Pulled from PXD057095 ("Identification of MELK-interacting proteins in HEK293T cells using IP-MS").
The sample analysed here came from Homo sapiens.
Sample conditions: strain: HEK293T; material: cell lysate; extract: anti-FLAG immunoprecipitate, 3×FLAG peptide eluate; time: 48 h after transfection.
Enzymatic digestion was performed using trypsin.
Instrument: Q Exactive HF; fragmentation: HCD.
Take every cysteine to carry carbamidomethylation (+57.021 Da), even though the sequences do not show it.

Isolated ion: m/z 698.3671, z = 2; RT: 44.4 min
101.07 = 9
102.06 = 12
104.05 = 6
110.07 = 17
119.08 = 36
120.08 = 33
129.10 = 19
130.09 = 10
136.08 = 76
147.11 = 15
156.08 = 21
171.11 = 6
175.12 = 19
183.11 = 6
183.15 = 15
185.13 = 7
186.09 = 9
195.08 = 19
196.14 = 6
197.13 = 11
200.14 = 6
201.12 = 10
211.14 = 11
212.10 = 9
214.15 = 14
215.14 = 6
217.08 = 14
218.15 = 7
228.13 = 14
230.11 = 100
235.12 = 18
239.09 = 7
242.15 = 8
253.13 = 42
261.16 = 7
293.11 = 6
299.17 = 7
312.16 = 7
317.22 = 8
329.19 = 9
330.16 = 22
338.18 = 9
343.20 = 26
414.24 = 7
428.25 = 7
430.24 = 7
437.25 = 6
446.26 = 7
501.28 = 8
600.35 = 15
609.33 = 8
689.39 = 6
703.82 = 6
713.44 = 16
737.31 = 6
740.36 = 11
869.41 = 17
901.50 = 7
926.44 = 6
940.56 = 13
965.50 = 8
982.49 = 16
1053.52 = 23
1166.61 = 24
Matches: {"TQLALEMYEVAK": "90%"}
Calculated monoisotopic mass: 1394.7116 Da; Precursor mass error: +5.8 ppm; Matched intensity: 50%; Organism: Homo sapiens; Neutral mass: 1394.720 Da
Peak annotations:
mz,ion
230.11,b2
136.08,imm. Y
343.20,b3
1166.61,y10
1053.52,y9
129.10,y1-H2O
869.41,y7
982.49,y8
147.11,y1
214.15,int QL-CO
102.06,imm. E
740.36,y6
201.12,y2-NH3
130.09,y1-NH3
212.10,b2-H2O
101.07,imm. Q
609.33,y5
242.15,int QL
317.22,y3
428.25,y4-H2O
414.24,b4
446.26,y4
218.15,y2
185.13,int LA
200.14,y2-H2O
171.11,int VA
104.05,imm. M
293.11,int YE